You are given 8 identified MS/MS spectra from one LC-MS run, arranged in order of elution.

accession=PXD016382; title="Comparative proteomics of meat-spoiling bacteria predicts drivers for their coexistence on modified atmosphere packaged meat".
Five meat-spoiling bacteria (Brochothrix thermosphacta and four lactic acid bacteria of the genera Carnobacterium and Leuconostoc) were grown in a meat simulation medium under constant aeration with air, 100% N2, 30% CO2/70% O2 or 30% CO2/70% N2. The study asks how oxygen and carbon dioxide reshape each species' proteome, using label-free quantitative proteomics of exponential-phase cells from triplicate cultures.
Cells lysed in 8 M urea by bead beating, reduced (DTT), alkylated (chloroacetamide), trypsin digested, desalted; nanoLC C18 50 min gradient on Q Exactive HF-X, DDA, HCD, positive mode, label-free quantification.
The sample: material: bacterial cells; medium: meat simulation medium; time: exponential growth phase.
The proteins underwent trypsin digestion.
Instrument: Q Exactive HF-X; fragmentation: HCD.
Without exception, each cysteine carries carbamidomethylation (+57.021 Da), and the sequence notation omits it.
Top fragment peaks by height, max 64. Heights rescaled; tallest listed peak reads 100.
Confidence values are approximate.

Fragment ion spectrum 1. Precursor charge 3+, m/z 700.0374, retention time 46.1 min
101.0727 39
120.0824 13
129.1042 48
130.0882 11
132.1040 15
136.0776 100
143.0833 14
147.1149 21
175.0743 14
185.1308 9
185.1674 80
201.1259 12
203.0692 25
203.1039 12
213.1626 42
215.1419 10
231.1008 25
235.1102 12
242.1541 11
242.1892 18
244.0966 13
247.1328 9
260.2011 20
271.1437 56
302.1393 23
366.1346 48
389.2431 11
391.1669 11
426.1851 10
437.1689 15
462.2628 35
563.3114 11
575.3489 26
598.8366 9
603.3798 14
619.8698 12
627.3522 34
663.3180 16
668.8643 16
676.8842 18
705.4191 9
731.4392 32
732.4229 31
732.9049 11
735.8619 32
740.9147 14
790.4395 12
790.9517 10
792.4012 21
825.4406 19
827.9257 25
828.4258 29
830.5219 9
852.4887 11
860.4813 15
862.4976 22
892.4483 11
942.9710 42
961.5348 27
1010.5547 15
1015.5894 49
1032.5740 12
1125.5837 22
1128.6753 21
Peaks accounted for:
147.1149	y1 +K
260.2011	y2 +L
389.2431	y3 +E
563.3114	y5 +SS
735.8619	y13^2+
792.4012	y14^2+ +L
827.9257	y15^2+ +A
892.4483	y16^2+ +E
942.9710	y17^2+ +T
213.1626	b2 +VL
129.1042	y1-H2O
130.0882	y1-NH3
242.1892	y2-H2O
185.1674	a2
242.1541	ALG internal
302.1393	TEA internal
120.0824	imm(F)
828.4258	y15^2+ isotope
Peptide call: VLTEALGNSFDHIHSSELK as its M+1 isotope 99%
Backbone bonds with an ion: 9 of 18
Measured neutral mass: 2097.090 Da (M+1 peak)

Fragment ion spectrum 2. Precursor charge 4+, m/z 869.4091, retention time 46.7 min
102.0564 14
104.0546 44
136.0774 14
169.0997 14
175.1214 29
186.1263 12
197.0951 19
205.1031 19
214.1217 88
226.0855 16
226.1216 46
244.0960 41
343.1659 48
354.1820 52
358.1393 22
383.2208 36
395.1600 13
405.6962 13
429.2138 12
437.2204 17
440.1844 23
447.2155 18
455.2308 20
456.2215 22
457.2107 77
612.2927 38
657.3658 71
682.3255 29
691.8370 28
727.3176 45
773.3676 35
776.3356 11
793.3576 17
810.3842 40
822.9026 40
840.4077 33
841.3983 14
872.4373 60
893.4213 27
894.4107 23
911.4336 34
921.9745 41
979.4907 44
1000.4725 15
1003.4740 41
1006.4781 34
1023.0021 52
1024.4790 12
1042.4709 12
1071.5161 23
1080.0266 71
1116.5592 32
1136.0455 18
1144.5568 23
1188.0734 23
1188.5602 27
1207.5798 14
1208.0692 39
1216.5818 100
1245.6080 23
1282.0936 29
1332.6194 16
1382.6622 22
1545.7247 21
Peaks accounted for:
175.1214	y1 +R
383.2208	y3 +AH
612.2927	y5 +ND
727.3176	y6 +D
840.4077	y7 +I
1003.4740	y8 +Y
1116.5592	y9 +L
1245.6080	y10 +E
1382.6622	y11 +H
691.8370	y11^2+
1545.7247	y12 +Y
773.3676	y12^2+
822.9026	y13^2+ +V
872.4373	y14^2+ +V
921.9745	y15^2+ +V
979.4907	y16^2+ +D
1023.0021	y17^2+ +S
1080.0266	y18^2+ +N
1144.5568	y19^2+ +E
1188.0734	y20^2+ +S
1216.5818	y21^2+ +G
1282.0936	y22^2+ +M
1332.6194	y23^2+ +T
1006.4781	y26^3+ +PQQ
214.1217	b2 +VN
343.1659	b3 +E
457.2107	b4 +N
682.3255	b6 +PQ
810.3842	b7 +Q
911.4336	b8 +T
1042.4709	b9 +M
1071.5161	y18-NH3^2+
1136.0455	y19-NH3^2+
1207.5798	y21-H2O^2+
1208.0692	y21-NH3^2+
197.0951	b2-NH3
440.1844	b4-NH3
793.3576	b7-NH3
893.4213	b8-H2O
894.4107	b8-NH3
186.1263	a2
429.2138	a4
226.0855	NE-H2O internal
226.1216	PQ internal
244.0960	NE internal
354.1820	PQQ internal
358.1393	NEN internal
455.2308	PQQT internal
102.0564	imm(E)
104.0546	imm(M)
136.0774	imm(Y)
Peptide call: VNENPQQTMGSENSDVVVYHELYIDNDAHR as its M+1 isotope 99%
Backbone bonds with an ion: 25 of 29
Measured neutral mass: 3473.607 Da (M+1 peak)

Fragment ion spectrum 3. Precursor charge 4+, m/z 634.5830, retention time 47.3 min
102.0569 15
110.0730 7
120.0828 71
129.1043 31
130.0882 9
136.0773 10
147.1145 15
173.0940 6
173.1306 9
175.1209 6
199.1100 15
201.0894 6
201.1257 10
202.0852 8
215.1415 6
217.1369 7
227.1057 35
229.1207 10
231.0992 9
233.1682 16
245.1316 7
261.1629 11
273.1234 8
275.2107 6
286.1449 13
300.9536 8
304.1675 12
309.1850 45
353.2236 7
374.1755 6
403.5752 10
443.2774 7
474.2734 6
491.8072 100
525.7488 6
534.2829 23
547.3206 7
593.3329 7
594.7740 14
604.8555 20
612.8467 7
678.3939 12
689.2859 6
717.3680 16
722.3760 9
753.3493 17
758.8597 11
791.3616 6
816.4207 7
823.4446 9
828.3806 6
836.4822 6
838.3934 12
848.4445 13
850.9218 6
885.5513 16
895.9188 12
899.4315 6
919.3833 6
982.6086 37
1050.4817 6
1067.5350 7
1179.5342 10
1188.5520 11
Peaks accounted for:
147.1145	y1 +K
275.2107	y2 +K
885.5513	y8
443.2774	y8^2+
982.6086	y9 +P
491.8072	y9^2+
604.8555	y11^2+ +PE
403.5752	y11^3+
678.3939	y12^2+ +F
261.1629	b2 +LF
1050.4817	b9
525.7488	b9^2+
1179.5342	b10 +E
129.1043	y1-H2O
130.0882	y1-NH3
547.3206	y10-H2O^2+
233.1682	a2
199.1100	PE-CO internal
202.0852	SN internal
217.1369	FP-CO internal
227.1057	PE internal
231.0992	TE internal
245.1316	FP internal
374.1755	EFP internal
102.0569	imm(E)
120.0828	imm(F)
Peptide call: LFKDSNEDTEFPEPPSVDVIKK as its M+1 isotope 90%
Backbone bonds with an ion: 8 of 21
Measured neutral mass: 2534.303 Da (M+1 peak)

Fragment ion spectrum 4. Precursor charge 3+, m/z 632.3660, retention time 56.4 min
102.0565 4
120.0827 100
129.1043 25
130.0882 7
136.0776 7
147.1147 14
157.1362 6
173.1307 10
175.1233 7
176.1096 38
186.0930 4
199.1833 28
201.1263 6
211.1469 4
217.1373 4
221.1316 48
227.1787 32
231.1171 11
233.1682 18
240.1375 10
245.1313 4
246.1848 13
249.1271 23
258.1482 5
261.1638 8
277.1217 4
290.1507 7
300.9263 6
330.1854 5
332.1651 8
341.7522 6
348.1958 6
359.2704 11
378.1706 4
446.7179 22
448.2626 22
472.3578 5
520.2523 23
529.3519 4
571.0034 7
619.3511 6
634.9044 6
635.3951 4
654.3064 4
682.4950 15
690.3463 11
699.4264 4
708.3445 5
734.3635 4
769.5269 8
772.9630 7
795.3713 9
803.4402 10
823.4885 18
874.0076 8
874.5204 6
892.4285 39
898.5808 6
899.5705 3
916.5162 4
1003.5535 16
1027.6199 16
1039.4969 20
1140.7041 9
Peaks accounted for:
147.1147	y1 +K
246.1848	y2 +V
359.2704	y3 +I
472.3578	y4 +I
682.4950	y6 +PL
341.7522	y6^2+
769.5269	y7 +S
898.5808	y8 +E
1027.6199	y9 +E
1140.7041	y10 +I
634.9044	y11^2+ +K
699.4264	y12^2+ +E
772.9630	y13^2+ +F
823.4885	y14^2+ +T
874.0076	y15^2+ +T
249.1271	b2 +FT
129.1043	y1-H2O
130.0882	y1-NH3
231.1171	b2-H2O
332.1651	b3-H2O
221.1316	a2
199.1833	LI-CO internal
211.1469	PL internal
227.1787	LI internal
240.1375	EK-H2O internal
258.1482	EK internal
277.1217	FE internal
378.1706	TFE internal
102.0565	imm(E)
120.0827	imm(F)
Peptide call: FTTFEKIEESPLIIVK as its M+1 isotope 99%
Backbone bonds with an ion: 14 of 15
Measured neutral mass: 1894.076 Da (M+1 peak)

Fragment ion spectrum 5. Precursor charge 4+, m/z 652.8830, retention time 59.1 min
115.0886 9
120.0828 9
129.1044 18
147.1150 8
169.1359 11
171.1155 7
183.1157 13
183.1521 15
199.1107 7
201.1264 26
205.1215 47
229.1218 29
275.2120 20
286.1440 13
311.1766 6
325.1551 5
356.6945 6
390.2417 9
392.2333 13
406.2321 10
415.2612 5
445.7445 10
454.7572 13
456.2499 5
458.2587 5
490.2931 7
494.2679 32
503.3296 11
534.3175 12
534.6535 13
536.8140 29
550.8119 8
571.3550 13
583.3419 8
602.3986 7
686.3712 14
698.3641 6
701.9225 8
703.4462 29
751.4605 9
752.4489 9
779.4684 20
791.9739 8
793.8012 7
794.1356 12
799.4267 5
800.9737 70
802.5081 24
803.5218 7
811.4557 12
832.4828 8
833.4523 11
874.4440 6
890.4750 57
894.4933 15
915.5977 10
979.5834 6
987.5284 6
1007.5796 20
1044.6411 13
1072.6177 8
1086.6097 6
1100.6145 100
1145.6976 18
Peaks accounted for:
147.1150	y1 +K
275.2120	y2 +K
390.2417	y3 +D
503.3296	y4 +L
602.3986	y5 +V
703.4462	y6 +T
802.5081	y7 +V
915.5977	y8 +L
1044.6411	y9 +E
1145.6976	y10 +T
701.9225	y13^2+ +GSL
752.4489	y14^2+ +T
800.9737	y15^2+ +P
534.3175	y15^3+
793.8012	y23^3+
229.1218	b2 +LD
286.1440	b3 +G
356.6945	b7^2+
811.4557	b8 +V
406.2321	b8^2+
454.7572	b9^2+ +P
1007.5796	b10 +V
129.1044	y1-H2O
791.9739	y15-H2O^2+
1086.6097	b11-H2O
894.4933	b18-H2O^2+
201.1264	a2
979.5834	a10
171.1155	PT-CO internal
199.1107	PT internal
456.2499	PTGSL internal
534.6535	y15^3+ isotope
794.1356	y23^3+ isotope
Peptide call: LDGAAQRVPVPTGSLTELVTVLDKK as its M+1 isotope 99%
Backbone bonds with an ion: 18 of 24
Measured neutral mass: 2607.503 Da (M+1 peak)

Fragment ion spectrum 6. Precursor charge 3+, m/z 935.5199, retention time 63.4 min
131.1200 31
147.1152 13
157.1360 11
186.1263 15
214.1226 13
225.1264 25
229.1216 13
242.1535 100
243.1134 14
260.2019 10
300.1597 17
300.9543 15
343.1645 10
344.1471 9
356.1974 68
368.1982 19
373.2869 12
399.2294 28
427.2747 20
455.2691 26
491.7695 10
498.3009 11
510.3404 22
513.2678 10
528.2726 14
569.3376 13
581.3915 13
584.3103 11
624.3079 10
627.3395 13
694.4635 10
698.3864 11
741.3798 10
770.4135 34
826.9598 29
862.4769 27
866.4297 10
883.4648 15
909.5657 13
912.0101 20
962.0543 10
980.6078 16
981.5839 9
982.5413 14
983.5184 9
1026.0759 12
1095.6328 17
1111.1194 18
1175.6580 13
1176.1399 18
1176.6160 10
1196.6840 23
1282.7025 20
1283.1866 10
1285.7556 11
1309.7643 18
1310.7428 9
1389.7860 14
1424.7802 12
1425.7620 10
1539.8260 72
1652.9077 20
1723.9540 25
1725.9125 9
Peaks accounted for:
147.1152	y1 +K
260.2019	y2 +L
373.2869	y3 +L
510.3404	y4 +H
581.3915	y5 +A
694.4635	y6 +L
909.5657	y8 +SQ
980.6078	y9 +A
1095.6328	y10 +D
1196.6840	y11 +T
1309.7643	y12 +L
1424.7802	y13 +D
1539.8260	y14 +N[+0.9840]
770.4135	y14^2+
1652.9077	y15 +I
826.9598	y15^2+
1723.9540	y16 +A
862.4769	y16^2+
912.0101	y17^2+ +V
1026.0759	y19^2+ +EV
1111.1194	y21^2+ +GL
1175.6580	y22^2+ +E
242.1535	b2 +IQ
356.1974	b3 +N
455.2691	b4 +V
584.3103	b5 +E
883.4648	b8 +GLE
982.5413	b9 +V
225.1264	b2-NH3
624.3079	b6-NH3
866.4297	b8-NH3
427.2747	a4
186.1263	NV-CO internal
214.1226	NV internal
229.1216	VE internal
243.1134	QN internal
300.1597	EGL internal
343.1645	NVE internal
399.2294	VEGL internal
Peptide call: IQNVEGLEVVAIN[+0.9840]DLTDASQLAHLLK 95%
Backbone bonds with an ion: 22 of 25
Measured neutral mass: 2803.538 Da

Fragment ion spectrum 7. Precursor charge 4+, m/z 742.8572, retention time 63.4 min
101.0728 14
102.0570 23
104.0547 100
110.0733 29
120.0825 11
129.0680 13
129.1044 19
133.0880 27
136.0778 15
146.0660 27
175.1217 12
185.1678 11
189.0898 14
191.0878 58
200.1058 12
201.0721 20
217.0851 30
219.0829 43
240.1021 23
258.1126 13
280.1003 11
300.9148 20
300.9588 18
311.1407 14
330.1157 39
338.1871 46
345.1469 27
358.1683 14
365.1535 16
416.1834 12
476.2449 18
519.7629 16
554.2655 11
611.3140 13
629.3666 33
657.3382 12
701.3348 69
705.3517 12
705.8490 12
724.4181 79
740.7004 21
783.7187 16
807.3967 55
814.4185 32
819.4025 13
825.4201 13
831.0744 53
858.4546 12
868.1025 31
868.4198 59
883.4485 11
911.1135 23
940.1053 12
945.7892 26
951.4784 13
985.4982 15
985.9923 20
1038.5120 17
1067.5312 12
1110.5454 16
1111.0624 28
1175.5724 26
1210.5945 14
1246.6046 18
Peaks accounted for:
175.1217	y1 +R
338.1871	y2 +Y
554.2655	y4 +SE
701.3348	y5 +F
814.4185	y6 +I
951.4784	y7 +H
476.2449	y7^2+
1038.5120	y8 +S
519.7629	y8^2+
705.3517	y11^2+ +EEI
819.4025	y13^2+ +ID
883.4485	y14^2+ +K
985.4982	y16^2+ +GF
657.3382	y16^3+
1110.5454	y18^2+ +SY
740.7004	y18^3+
783.7187	y19^3+ +E
1210.5945	y20^2+ +A
807.3967	y20^3+
831.0744	y21^3+ +A
945.7892	y24^3+ +SEQ
219.0829	b2 +MS
201.0721	b2-H2O
330.1157	b3-H2O
191.0878	a2
189.0898	SE-CO internal
200.1058	QA internal
217.0851	SE internal
240.1021	EQ-H2O internal
258.1126	EQ internal
345.1469	SEQ internal
358.1683	IDE internal
416.1834	SEQA internal
101.0728	imm(Q)
102.0570	imm(E)
104.0547	imm(M)
110.0733	imm(H)
120.0825	imm(F)
136.0778	imm(Y)
705.8490	y11^2+ isotope
985.9923	y16^2+ isotope
Peptide call: MSEQAAESYGFKIDEEISHIFSEYR as its M+2 isotope 98%
Backbone bonds with an ion: 17 of 24
Measured neutral mass: 2967.400 Da (M+2 peak)

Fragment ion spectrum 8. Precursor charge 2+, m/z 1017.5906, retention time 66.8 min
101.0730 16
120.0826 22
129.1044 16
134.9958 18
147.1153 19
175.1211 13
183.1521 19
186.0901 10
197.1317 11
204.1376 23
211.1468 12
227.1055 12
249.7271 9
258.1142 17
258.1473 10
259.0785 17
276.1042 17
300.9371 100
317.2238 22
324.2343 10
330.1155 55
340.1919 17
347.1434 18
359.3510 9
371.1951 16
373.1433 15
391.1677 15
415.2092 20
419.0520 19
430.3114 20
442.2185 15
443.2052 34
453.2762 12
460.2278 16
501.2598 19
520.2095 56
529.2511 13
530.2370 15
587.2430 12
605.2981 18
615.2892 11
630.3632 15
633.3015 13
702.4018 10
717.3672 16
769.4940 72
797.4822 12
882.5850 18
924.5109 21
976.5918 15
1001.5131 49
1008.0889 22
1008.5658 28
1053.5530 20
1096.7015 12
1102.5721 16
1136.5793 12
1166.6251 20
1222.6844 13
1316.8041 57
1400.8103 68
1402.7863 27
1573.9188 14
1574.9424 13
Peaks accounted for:
147.1153	y1 +K
204.1376	y2 +G
317.2238	y3 +I
430.3114	y4 +I
769.4940	y7 +PEL
882.5850	y8 +L
1096.7015	y10 +TI
1316.8041	y12 +GY
1573.9188	y15 +SGI
276.1042	b2 +QM[+15.9949]
347.1434	b3 +A
460.2278	b4 +L
717.3672	b7 +SGI
129.1044	y1-H2O
259.0785	b2-NH3
330.1155	b3-NH3
442.2185	b4-H2O
443.2052	b4-NH3
529.2511	b5-H2O
530.2370	b5-NH3
101.0730	a1
1008.0889	prec-H2O^2+
1008.5658	prec-NH3^2+
258.1473	LSG internal
324.2343	ILP internal
340.1919	LPE internal
453.2762	ILPE internal
Peptide call: QM[+15.9949]ALSGIGYTILPELIIGK as its M+1 isotope 99%
Backbone bonds with an ion: 11 of 18
Measured neutral mass: 2033.167 Da (M+1 peak)